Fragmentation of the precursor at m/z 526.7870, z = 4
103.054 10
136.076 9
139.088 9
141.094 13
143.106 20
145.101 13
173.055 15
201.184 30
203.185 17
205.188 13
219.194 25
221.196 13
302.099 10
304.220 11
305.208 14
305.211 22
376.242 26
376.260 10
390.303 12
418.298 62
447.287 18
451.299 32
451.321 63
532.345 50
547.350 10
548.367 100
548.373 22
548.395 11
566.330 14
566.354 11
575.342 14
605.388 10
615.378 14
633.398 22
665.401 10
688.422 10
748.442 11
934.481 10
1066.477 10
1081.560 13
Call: (itraq8)-LNTFGDEVFNDPK(itraq8)
Match confidence: 99%
Modified residues: an iTRAQ 8-plex tag on the N-terminus and an iTRAQ 8-plex tag on K13
Matched intensity: 35%
Cleavages seen: 6 of 12
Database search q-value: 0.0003
Stretches of unproven order: F4-E7, V8-D11
Fragment annotation: 302.099 = internal GDE; 390.303 = a1; 418.298 = b1; 451.321 = y1; 532.345 = b2; 548.373 = y2; 605.388 = a3; 615.378 = b3-18; 633.398 = b3; 934.481 = b6-18; 1081.560 = b7

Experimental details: The biological material was derived from Felis catus. Recorded for this sample: time: 7 days post-infection. The digesting enzyme was trypsin. Acquisition was done on TripleTOF 5600.